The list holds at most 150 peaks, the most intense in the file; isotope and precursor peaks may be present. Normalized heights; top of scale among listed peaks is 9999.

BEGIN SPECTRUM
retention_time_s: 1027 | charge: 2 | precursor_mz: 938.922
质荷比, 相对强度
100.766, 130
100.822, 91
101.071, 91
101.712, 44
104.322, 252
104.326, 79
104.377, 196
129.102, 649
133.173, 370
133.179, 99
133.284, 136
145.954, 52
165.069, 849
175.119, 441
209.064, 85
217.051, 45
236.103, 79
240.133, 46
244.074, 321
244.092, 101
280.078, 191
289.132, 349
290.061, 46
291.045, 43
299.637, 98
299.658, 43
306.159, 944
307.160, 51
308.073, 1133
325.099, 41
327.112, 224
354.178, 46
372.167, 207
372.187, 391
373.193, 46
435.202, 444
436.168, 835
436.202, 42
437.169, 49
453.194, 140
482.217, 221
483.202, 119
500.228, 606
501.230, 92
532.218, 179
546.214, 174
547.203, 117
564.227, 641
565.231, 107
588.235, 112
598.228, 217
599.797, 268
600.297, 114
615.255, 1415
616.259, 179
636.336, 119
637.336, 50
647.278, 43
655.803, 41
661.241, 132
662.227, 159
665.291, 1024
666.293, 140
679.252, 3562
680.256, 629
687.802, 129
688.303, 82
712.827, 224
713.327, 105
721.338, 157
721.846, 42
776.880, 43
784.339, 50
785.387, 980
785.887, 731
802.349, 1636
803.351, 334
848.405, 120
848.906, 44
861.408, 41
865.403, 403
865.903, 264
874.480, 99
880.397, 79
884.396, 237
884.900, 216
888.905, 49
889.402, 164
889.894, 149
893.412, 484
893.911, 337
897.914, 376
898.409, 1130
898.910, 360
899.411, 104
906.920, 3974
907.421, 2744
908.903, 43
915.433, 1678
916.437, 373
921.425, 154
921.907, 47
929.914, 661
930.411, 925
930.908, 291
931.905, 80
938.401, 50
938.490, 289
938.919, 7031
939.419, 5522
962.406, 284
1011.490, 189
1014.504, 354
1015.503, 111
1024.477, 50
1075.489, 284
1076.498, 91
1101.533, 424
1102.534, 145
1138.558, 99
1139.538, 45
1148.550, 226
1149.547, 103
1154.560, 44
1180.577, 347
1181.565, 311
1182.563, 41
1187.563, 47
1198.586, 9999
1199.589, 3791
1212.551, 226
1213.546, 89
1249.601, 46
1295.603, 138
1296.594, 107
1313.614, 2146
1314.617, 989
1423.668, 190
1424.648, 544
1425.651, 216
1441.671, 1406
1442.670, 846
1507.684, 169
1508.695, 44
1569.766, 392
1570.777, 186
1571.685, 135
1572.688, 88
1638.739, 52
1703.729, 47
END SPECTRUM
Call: M(ox)C(cam)KQDPSVLHTEEMR, firm, 99%
Modifications: oxidation on M1 and carbamidomethylation on C2
Order not shown by the fragments: T11-E12
Assigned peaks: y10 (1198.586); precursor++ (938.919); precursor++ isotope (939.419); precursor-CH4SO++ (906.920); y10 isotope (1199.589); b5 (679.252); precursor-CH4SO++ isotope (907.421); y7 (915.433); y6 (802.349); b5-CH4SO (615.255); y12 (1441.671); b2 (308.073); y7-NH3 (898.409); y5 (665.291); y13++ (785.387); y2 (306.159); precursor-NH3++ (930.411); y12 isotope (1442.670); b3 (436.168); y13++ isotope (785.887); precursor-H2O++ (929.914); b4 (564.227); b5 isotope (680.256); b4-CH4SO (500.228); y3 (435.202); y1 (175.119); y9 (1101.533); y14++ (865.403); y13 (1569.766); int. KQD (372.187); y7 isotope (916.437); y8 (1014.504); y2-NH3 (289.132); y10-H2O (1180.577); y6 isotope (803.351); b2-CH4SO (244.074); y10-NH3 (1181.565); precursor-NH3++ isotope (930.908); b9 (1075.489); b8 (962.406); y10++ (599.797); y14++ isotope (865.903); b10-CH4SO (1148.550); b10 (1212.551); b3-CH4SO (372.167); a2 (280.078); y12-H2O (1423.668); b9-CH4SO (1011.490); y13 isotope (1570.777); b5-CH4SO isotope (616.259); int. C(cam)KQD (532.218); b4-H2O (546.214); b13-CH4SO (1507.684); b5-NH3 (662.227); y12++ (721.338); y9 isotope (1102.534); y5 isotope (666.293); b13 (1571.685); b5-H2O (661.241); b4-NH3 (547.203); y10++ isotope (600.297); y8 isotope (1015.503); b4 isotope (565.231); y7-NH3 isotope (899.411); b10-CH4SO isotope (1149.547); int. QD (244.092); b4-CH4SO isotope (501.230); b9 isotope (1076.498); imm. Q (101.071); b10 isotope (1213.546); b13 isotope (1572.688); y2 isotope (307.160); y6-H2O (784.339); b3 isotope (437.169); b11-CH4SO (1249.601); int. KQD isotope (373.193); b2-H2O (290.061); b13-CH4SO isotope (1508.695); y13-NH3++ (776.880); y5-H2O (647.278); y3 isotope (436.202); y12++ isotope (721.846); y10-NH3 isotope (1182.563)

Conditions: Sample organism: Homo sapiens. Sample details: material: right atrium biopsy; clinical group: mitral valve regurgitation; fraction: 7. Proteins were proteolysed with trypsin. Instrument = Q Exactive; fragmentation = HCD.